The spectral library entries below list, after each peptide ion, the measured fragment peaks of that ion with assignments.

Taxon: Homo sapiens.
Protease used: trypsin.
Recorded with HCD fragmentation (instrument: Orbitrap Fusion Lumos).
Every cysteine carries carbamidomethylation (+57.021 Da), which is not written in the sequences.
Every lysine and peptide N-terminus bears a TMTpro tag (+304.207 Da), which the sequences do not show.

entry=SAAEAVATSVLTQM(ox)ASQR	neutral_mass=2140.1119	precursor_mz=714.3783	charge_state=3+
mz rel_int annotation
175.119 6 y1
178.404 8
178.410 11
224.103 5
303.177 5 y2
332.185 7
367.704 34
390.209 10 y3
417.238 43
452.756 22
461.246 9 y4
463.283 6 b2
494.275 5
503.280 5
528.786 15
534.321 12 b3
537.791 9
544.283 5 y5-CH4SO
608.281 9 y5
663.363 46 b4
672.342 9 y6-CH4SO
733.398 4
734.400 100 b5
736.340 12 y6
773.389 28 y7-CH4SO
833.469 28 b6
837.387 29 y7
886.473 35 y8-CH4SO
904.505 15 b7
950.471 31 y8
985.541 11 y9-CH4SO
1049.539 10 y9
1056.563 3
1072.573 12 y10-CH4SO
1074.574 8 b9-H2O
1136.570 9 y10
1173.624 13 y11-CH4SO
1237.619 9 y11
1244.658 7 y12-CH4SO
1308.656 5 y12
Estimated probability: 99%

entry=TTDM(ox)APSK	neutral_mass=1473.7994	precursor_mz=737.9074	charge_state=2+
mz rel_int annotation
178.403 3
178.410 5
230.170 6
233.180 3
305.214 4 whole tag
406.262 7 b1
451.320 6 y1
507.310 3 b2
594.342 6 a3
622.337 17 b3
633.390 4
635.405 34 y3
683.895 3
696.903 4
705.374 5 b4-CH4SO
705.908 100 parent-CH4SO^2
706.445 5 y4
728.902 2 parent-H2O^2
730.396 4
769.372 5 b4
776.411 14 b5-CH4SO
789.479 9 y5-CH4SO
812.414 2 a5
840.409 8 b5
853.477 4 y5
1005.554 5 y7-CH4SO
1069.552 2 y7
1106.601 3
1181.644 3
1248.680 3
1249.675 13
1250.672 16
1253.683 9
1254.686 12
1255.690 16
1313.673 7
1314.670 8
1317.680 5
1318.683 5
1319.688 8
Estimated probability: 99%

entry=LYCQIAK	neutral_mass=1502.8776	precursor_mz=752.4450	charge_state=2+
mz rel_int annotation
178.408 51
230.169 26
232.176 8
233.180 17
305.214 33 whole tag
388.287 9
390.303 24 a1
418.298 64 b1
451.320 59 y1
452.159 7 int(YCQ)
522.357 57 y2
553.367 6 a2
581.361 30 b2
635.441 28 y3
665.361 18
713.397 10 a3
724.399 13
741.392 22 b3
746.473 7 y4-NH3
758.419 8
763.499 16 y4
778.441 6
841.455 12 a4
869.450 57 b4
923.530 25 y5
954.540 11 a5
982.534 55 b5
1053.572 39 b6
1086.593 39 y6
1199.676 18
1271.712 9
1274.721 11
1326.725 9
1331.741 6
1341.755 15
1342.749 65
1343.747 100
1346.758 36
1347.761 41
1348.765 57
Estimated probability: 99%